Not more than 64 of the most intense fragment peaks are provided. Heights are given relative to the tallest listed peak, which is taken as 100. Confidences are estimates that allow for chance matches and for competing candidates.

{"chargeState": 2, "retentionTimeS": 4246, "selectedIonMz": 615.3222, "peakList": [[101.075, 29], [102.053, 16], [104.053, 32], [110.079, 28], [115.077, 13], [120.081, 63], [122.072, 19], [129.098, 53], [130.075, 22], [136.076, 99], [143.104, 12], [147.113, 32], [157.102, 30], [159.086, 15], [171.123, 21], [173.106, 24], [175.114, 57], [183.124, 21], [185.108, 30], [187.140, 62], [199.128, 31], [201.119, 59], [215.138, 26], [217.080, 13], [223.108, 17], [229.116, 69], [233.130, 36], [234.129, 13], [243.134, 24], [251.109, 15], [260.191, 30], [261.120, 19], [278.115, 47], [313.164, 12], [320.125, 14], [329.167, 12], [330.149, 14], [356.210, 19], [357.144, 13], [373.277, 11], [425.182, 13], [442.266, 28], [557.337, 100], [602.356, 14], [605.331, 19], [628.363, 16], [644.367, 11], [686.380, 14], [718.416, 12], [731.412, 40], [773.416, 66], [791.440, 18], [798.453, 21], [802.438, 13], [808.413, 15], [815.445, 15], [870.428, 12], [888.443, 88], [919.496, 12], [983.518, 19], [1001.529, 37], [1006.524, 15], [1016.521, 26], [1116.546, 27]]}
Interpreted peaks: 557.337 y5, 686.380 y6, 773.416 y7, 888.443 y8, 1001.529 y9, 1116.546 y10, 229.116 b2, 870.428 y8-H2O, 983.518 y9-H2O, 201.119 a2, 102.053 imm(E)
Best match: LDIDSEPTIAR (secure)
Calculated monoisotopic mass: 1228.6299 Da
Intensity explained: 28%
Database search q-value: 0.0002
Observed mass: 1228.630 Da
Residues whose order the peaks leave open: P7-R11

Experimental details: The analysed material came from Gallus gallus. The sample: strain: specific-pathogen-free White Leghorn; material: spleen; time: 4 days post-infection. Proteins were cut into peptides with trypsin. Acquisition instrument: Q Exactive.